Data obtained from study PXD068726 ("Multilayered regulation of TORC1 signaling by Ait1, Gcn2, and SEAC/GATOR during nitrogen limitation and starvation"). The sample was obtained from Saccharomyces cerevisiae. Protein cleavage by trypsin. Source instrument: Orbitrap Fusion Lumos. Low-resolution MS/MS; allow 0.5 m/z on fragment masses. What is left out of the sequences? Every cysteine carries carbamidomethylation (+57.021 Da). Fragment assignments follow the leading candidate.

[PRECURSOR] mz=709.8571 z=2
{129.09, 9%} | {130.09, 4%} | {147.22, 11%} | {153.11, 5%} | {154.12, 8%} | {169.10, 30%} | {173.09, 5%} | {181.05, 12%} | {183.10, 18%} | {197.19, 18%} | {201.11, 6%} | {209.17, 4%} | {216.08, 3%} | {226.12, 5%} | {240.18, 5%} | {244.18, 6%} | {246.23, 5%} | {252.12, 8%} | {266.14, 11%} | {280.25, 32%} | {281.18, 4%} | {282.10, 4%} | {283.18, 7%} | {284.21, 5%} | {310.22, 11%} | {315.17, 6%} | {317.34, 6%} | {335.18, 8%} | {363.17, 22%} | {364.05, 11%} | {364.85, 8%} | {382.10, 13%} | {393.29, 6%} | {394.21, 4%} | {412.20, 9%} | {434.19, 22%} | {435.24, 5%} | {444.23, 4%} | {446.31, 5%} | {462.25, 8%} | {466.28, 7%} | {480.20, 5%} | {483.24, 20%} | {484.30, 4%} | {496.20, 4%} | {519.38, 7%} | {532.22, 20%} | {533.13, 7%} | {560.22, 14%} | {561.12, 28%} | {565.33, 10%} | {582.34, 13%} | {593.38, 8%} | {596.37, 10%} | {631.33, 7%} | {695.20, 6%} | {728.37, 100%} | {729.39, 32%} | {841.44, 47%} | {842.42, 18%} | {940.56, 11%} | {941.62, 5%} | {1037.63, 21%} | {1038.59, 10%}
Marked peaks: 147.22 is y1; 246.23 is y2; 317.34 is y3; 446.31 is y4; 631.33 is y6; 728.37 is y7; 841.44 is y8; 940.56 is y9; 1037.63 is y10; 519.38 is y10 2+; 201.11 is b2; 382.10 is b3; 129.09 is y1-H2O; 412.20 is y8-H2O 2+; 596.37 is y12-H3PO4 2+; 183.10 is b2-H2O; 480.20 is b5-H3PO4; 593.38 is b6-H3PO4; 173.09 is a2; 560.22 is b5-H2O or y5; 729.39 is y7 isotope; 842.42 is y8 isotope; 941.62 is y9 isotope; 1038.59 is y10 isotope
Candidates:
- EAT(+79.97)PVLPANEAVK, 99%
Formula: C59H100N15O23P; Cleavages seen: 10 of 12; Protein: Eukaryotic initiation factor 4F subunit p130 (TIF4632, P39936); Protein's organism: Saccharomyces cerevisiae; Observed mass: 1417.700 Da